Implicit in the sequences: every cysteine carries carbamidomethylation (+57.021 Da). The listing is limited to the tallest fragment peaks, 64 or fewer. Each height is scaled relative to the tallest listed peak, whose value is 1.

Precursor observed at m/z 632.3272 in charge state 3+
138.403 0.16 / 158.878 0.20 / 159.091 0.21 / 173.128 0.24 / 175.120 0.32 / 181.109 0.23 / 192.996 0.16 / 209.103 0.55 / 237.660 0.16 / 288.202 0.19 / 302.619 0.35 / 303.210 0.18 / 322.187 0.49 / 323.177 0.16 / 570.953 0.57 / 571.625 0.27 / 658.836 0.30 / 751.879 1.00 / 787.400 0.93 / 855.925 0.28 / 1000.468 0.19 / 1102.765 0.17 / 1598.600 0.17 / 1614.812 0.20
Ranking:
- ALHAWSLVAWDEQGRR (confidence 0.90)
Modified residues: none; Explained intensity: 68%; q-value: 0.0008; Protein's organism: Aspergillus brasiliensis; Precursor neutral mass: 1893.960 Da; Order not fixed by the main ion series: A1-L2, S6-D11, E12-R15
Fragment ions: {"imm W": 159.091, "y1": 175.120, "internal HA-CO": 181.109, "internal HA": 209.103, "b3": 322.187, "y5^2": 323.177, "y14^3": 570.953, "y11^2": 658.836, "y12^2": 751.879, "y13^2": 787.400, "y14^2": 855.925, "y8-NH3": 1000.468}

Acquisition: The sample analysed here came from Aspergillus brasiliensis CBS 101740. The sample: strain: CBS 101740; material: conidia; treatment: untreated control; dose: 0 J/cm2. Protein cleavage by trypsin. Acquired on Q Exactive HF.